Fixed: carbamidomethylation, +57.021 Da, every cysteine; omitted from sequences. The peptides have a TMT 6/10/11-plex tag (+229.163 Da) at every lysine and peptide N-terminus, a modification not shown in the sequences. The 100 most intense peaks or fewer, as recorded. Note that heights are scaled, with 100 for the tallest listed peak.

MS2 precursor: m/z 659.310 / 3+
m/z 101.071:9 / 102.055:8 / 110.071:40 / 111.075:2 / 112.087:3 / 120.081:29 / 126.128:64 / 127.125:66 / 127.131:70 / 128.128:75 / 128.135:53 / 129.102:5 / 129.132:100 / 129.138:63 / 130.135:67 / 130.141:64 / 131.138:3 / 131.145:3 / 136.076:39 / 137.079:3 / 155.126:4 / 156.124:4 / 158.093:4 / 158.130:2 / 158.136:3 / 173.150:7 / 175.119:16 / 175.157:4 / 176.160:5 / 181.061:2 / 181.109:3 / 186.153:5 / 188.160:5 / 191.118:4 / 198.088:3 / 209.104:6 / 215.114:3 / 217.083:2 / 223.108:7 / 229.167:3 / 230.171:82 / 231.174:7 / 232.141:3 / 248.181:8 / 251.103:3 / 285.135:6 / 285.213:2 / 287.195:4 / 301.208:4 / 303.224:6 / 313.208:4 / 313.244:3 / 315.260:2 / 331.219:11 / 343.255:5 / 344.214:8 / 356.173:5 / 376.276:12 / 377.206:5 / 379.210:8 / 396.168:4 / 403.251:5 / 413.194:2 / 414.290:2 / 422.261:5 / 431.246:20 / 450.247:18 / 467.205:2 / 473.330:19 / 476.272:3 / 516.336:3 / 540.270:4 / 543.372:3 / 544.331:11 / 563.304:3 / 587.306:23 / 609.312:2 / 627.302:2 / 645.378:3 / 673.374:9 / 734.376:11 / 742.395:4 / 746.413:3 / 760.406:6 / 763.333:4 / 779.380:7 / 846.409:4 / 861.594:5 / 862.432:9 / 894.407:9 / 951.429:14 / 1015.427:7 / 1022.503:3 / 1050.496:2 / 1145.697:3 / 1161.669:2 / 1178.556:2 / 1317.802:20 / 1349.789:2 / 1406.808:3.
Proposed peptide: M[Oxidation]YSTDDGVQFHAFGR
Confidence in the match: 99%
Molecular formula: C84[13C]4H127N22[15N]O27S
Theoretical neutral mass: 1974.9097 Da
Bond coverage: 11 of 14
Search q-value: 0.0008
From protein: 116 kDa U5 small nuclear ribonucleoprotein component (EFTUD2, Q15029)
Protein positions: 481-495
Organism: Homo sapiens
Order not fixed by the main ion series: T4-G7
Fragment ions:
m/z 129.132: tag reporter
m/z 230.171: whole tag
m/z 128.128: tag reporter
m/z 127.131: tag reporter
m/z 130.135: tag reporter
m/z 127.125: tag reporter
m/z 126.128: tag reporter
m/z 130.141: tag reporter
m/z 129.138: tag reporter
m/z 128.135: tag reporter
m/z 110.071: imm H
m/z 136.076: imm Y
m/z 120.081: imm F
m/z 587.306: y5
m/z 450.247: y4
m/z 175.119: y1
m/z 951.429: b7-CH4SO
m/z 734.376: y6
m/z 101.071: imm Q
m/z 894.407: b6-CH4SO
m/z 862.432: y7
m/z 379.210: y3
m/z 231.174: whole tag isotope
m/z 1015.427: b7
m/z 779.380: b5-CH4SO
m/z 377.206: b1
m/z 356.173: FHA internal
m/z 158.093: y1-NH3
m/z 540.270: b2
m/z 232.141: y2
m/z 131.138: tag reporter
m/z 563.304: b3-CH4SO
m/z 476.272: b2-CH4SO
m/z 215.114: y2-NH3
m/z 131.145: tag reporter
m/z 137.079: imm Y isotope
m/z 112.087: imm R-NH3
m/z 627.302: b3
m/z 111.075: imm H isotope
m/z 1050.496: b8-CH4SO
m/z 1178.556: b9-CH4SO
m/z 413.194: QFH internal

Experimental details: The sample comes from Homo sapiens. Sample conditions: strain: iPSC line with NKX2-1 GFP and SFTPC tdTomato reporters; material: iPSC-derived alveolar epithelial type 2 cells; genotype: doxycycline-inducible KRAS G12D in AAVS1; extract: whole proteome; tmt mix: doxycycline vs vehicle. For digestion, trypsin was used. Note that the instrument was Q Exactive HF-X. Multiply charged fragments may be listed at their singly charged m/z, since the data were charge-deconvoluted.